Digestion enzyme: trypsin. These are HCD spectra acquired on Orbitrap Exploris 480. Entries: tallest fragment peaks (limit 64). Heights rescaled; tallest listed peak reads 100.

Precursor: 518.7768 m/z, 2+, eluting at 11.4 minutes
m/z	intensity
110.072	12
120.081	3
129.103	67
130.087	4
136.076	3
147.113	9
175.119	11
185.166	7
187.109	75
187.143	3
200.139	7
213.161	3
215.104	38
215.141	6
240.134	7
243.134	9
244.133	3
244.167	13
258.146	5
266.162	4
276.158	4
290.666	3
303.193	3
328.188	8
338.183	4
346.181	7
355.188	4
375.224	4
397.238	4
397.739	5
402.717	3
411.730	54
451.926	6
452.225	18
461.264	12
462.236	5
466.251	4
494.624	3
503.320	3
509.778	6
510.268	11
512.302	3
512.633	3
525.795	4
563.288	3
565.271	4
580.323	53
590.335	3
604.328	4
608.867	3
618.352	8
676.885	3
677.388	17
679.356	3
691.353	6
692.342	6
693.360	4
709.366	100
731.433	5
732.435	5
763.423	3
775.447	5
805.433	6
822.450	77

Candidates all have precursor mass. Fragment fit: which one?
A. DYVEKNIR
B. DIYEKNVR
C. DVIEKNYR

Option C, DVIEKNYR.

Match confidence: almost certain, 99%
Matched peaks: 136.076: imm. Y | 175.119: y1 | 185.166: int VI-CO | 187.109: a2 | 213.161: int VI | 215.104: b2 | 215.141: int IE-CO | 240.134: int EK-H2O | 243.134: int IE | 258.146: int EK | 290.666: y4++ | 328.188: b3 | 338.183: y2 | 346.181: y5-H2O++ | 355.188: y5++ | 411.730: y6++ | 452.225: y3 | 461.264: y7++ | 509.778: parent-H2O++ | 510.268: parent-NH3++ | 580.323: y4 | 691.353: y5-H2O | 692.342: y5-NH3 | 709.366: y5 | 805.433: y6-NH3 | 822.450: y6
Apparently also in the isolation window: AKHKENLLDKVEK, charge 3, m/z 517.97; its peaks: 147.113: y1 | 200.139: b2 | 276.158: y2 | 375.224: y3 | 503.320: y4 | 618.352: y5 | 731.433: y6